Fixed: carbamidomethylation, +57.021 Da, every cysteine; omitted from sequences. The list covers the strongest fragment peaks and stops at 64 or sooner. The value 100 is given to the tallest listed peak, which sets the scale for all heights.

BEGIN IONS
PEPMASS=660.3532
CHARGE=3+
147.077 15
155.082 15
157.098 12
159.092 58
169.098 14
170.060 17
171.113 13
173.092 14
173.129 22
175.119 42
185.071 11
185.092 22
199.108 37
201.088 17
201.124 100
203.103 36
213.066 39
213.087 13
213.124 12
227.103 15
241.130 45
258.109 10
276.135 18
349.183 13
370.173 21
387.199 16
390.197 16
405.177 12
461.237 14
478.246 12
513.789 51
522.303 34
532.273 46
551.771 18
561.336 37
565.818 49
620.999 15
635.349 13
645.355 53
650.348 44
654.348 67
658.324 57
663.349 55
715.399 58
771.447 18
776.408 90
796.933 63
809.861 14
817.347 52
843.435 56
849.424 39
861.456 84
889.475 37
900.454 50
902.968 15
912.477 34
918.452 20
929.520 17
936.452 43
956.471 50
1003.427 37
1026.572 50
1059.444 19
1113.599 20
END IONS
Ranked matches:
1) TREYLWSPSAARLVSSR (very high)
Mods: none | Theoretical neutral mass: 1978.0385 Da | Precursor mass error: -0.3 ppm | Cleavages seen: 9 of 16 | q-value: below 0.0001 | Protein: Neuropilin-2 (Nrp2, O35375) | Measured neutral mass: 1978.038 Da | Order not fixed by the main ion series: T1-R2, P8-R12, L13-V14
Assigned peaks:
internal SP-CO	157.098
imm(W)	159.092
y(1)	175.119
internal SP	185.092
b(2)-NH3	241.130
y(3)	349.183
b(3)-NH3	370.173
b(3)	387.199
y(10)-NH3++	513.789
y(10)++	522.303
b(9)-H2O++	551.771
y(5)	561.336
y(11)++	565.818
a(5)	635.349
y(12)-NH3++	650.348
p-H2O+++	654.348
b(5)	663.349
y(13)++	715.399
y(7)-NH3	771.447
y(14)++	796.933
b(6)	849.424
y(15)++	861.456
b(16)++	902.968
b(7)-H2O	918.452
y(9)-NH3	929.520
b(7)	936.452
y(10)-NH3	1026.572
y(11)-NH3	1113.599

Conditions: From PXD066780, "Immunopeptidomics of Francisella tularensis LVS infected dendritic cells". The peptides were measured without protease digestion. Acquired on Q Exactive.